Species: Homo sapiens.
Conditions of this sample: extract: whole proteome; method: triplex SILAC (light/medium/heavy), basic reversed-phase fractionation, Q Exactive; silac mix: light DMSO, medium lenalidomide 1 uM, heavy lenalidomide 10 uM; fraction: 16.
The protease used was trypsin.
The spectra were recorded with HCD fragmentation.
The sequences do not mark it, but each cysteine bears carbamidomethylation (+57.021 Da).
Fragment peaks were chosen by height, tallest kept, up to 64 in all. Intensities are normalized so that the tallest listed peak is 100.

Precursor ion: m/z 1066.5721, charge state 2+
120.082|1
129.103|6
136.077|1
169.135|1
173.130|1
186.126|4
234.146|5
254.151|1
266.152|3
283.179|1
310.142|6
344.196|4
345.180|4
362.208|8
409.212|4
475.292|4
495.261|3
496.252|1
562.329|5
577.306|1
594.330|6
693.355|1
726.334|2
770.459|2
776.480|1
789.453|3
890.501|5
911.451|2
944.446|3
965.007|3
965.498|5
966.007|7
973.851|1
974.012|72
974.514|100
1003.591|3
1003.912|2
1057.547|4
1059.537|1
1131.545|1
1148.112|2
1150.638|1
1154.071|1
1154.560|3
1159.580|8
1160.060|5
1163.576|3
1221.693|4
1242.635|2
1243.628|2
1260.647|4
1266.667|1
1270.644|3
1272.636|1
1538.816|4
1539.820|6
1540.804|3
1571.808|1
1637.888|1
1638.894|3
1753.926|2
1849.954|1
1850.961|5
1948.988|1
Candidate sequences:
1) GKPPDVSTEAFLTNLSIQSK | 99%
Calculated mass: 2131.1161 Da | Precursor mass error: +6.4 ppm | Protein: PHD finger protein 3 (PHF3, Q92576) | Position in protein: 1562-1581 | Protein's organism: Homo sapiens | Residues whose order the peaks leave open: G1-K2, P4-D5, S7-E9, N14-L15, S19-K20
Identified fragments: 120.082 [imm(F)]; 129.103 [y1-H2O]; 186.126 [b2]; 234.146 [y2]; 266.152 [b3-NH3]; 283.179 [b3]; 310.142 [int(PPD)]; 344.196 [y3-H2O]; 345.180 [y3-NH3]; 362.208 [y3]; 409.212 [int(PPDV)]; 475.292 [y4]; 495.261 [b5]; 562.329 [y5]; 577.306 [b6-NH3]; 594.330 [b6]; 789.453 [y7]; 890.501 [y8]; 911.451 [b9]; 965.007 [y18-H2O++]; 965.498 [y18-NH3++]; 966.007 [y18-NH3++ isotope]; 974.012 [y18++]; 974.514 [y18++ isotope]; 1003.591 [y9]; 1150.638 [y10]; 1221.693 [y11]; 1242.635 [b12]; 1243.628 [b12 isotope]; 1538.816 [y14]; 1539.820 [y14 isotope]; 1637.888 [y15]; 1753.926 [b17-NH3]; 1849.954 [y17]